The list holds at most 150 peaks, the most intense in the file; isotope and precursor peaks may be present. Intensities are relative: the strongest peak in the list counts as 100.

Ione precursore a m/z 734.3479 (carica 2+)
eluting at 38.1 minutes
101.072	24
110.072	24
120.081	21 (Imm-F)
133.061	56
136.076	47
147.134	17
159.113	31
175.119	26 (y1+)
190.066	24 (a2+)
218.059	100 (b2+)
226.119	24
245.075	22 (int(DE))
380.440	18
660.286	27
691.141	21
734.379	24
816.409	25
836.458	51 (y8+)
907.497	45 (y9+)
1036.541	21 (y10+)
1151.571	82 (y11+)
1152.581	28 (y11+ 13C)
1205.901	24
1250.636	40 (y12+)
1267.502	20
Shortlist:
1. GC(cam)VDEASSFIGVAR	fairly high, 90%
Mods: carbamidomethylation on C2
Chemical formula: C61H98N18O22S
Calculated mass: 1466.6824 Da
Intensity explained: 55%

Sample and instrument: Proteolytic enzyme: trypsin. Instrument: Q Exactive HF; fragmentation: HCD.